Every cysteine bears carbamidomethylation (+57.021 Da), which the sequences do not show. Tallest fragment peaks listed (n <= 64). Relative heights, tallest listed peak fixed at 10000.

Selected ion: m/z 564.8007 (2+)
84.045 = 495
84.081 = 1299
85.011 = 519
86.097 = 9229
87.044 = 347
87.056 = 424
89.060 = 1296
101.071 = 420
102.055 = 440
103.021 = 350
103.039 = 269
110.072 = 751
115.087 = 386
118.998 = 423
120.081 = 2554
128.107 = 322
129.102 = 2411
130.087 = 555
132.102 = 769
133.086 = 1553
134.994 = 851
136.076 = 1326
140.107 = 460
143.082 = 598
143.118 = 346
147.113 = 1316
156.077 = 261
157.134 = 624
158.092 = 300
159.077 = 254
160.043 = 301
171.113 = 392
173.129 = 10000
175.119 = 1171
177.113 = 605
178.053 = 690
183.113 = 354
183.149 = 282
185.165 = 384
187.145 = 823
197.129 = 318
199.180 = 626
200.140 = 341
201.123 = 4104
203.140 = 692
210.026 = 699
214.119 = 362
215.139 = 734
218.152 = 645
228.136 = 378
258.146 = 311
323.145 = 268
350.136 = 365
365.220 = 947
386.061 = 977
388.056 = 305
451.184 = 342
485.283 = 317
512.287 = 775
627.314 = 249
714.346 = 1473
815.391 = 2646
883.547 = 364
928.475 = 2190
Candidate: SIITSDFFAK
ID confidence: 99%
Bond coverage: 8 of 9
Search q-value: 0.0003
From protein: Urea amidolyase (DUR1,2, P32528)
Residues: 1053-1062
Taxon: Saccharomyces cerevisiae
Neutral mass: 1127.587 Da
Fragment assignments:
- 147.113: y(1)
- 218.152: y(2)
- 365.220: y(3)
- 512.287: y(4)
- 627.314: y(5)
- 714.346: y(6)
- 815.391: y(7)
- 928.475: y(8)
- 201.123: b(2)
- 129.102: y(1)-H2O
- 130.087: y(1)-NH3
- 200.140: y(2)-H2O
- 183.113: b(2)-H2O
- 173.129: a(2)
- 187.145: IT-CO internal
- 197.129: IT-H2O internal
- 215.139: IT internal
- 350.136: SDF internal
- 451.184: TSDF internal
- 84.081: imm K-NH3
- 86.097: imm L/I
- 120.081: imm F

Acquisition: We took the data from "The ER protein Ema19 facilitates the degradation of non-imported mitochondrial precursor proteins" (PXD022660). Species listed for the study: Chlamydomonas reinhardtii and Saccharomyces cerevisiae. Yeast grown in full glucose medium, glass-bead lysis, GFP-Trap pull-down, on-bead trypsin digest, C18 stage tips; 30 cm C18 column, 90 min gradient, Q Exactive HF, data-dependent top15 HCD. The sample: material: cell lysate; medium: full medium with 2% glucose; extract: GFP-Trap co-immunoprecipitation, on-bead tryptic digest. Proteolysis: trypsin. Mass spectrometer: Q Exactive HF. Processing: isotope clusters collapsed and converted to charge 1; other peaks left as measured.